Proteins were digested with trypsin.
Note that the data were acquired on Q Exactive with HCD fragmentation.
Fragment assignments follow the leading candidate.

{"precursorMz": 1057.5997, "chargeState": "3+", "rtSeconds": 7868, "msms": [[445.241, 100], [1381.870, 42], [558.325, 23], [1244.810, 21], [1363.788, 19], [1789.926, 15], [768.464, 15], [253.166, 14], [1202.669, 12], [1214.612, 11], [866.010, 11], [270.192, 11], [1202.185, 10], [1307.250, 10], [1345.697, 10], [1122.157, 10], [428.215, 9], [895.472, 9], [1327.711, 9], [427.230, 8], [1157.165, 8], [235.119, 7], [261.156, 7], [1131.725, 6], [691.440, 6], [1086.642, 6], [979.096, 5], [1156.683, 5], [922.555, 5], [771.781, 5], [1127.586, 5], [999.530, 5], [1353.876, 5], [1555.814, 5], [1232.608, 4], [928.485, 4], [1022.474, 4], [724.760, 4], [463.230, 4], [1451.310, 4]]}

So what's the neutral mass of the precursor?
3169.777 Da, found by subtracting 1.00728 from the m/z and multiplying the difference by 3.

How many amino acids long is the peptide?
A total of 30 residues.

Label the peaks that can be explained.
261.156 (y2 +NK); 445.241 (y4 +PS); 558.325 (y5 +L); 768.464 (y7 +PI); 928.485 (y8 +C(+57.02)); 999.530 (y9 +A); 1127.586 (y11 +GA); 1214.612 (y12 +S); 1327.711 (y13 +L); 1555.814 (y15 +DI); 1789.926 (y17 +PH); 895.472 (y17²⁺); 1451.310 (y28²⁺); 270.192 (b2 +LR); 1131.725 (b11); 1244.810 (b12 +L); 1381.870 (b13 +H); 691.440 (b13²⁺); 866.010 (b16²⁺ +PHD); 922.555 (b17²⁺ +I); 979.096 (b18²⁺ +L); 1086.642 (b21²⁺ +SGA); 1122.157 (b22²⁺ +A); 1202.185 (b23²⁺ +C(+57.02)); 1307.250 (b25²⁺ +PI); 1363.788 (b26²⁺ +L); 427.230 (y4-H2O); 428.215 (y4-NH3); 253.166 (b2-NH3); 1353.876 (a13); 235.119 (int. HP); 463.230 (int. PHDI)

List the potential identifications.
LRPLLSPAIVALHPHDILSGAAC(+57.02)PILPSNK (secure, 99%)

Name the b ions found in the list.
b2, b11, b12, b13, b16, b17, b18, b21, b22, b23, b25 and b26.

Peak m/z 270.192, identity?
Identity of m/z 270.192: b2 - the first 2 residues (LR), charge 1+.

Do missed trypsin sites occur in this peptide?
None present.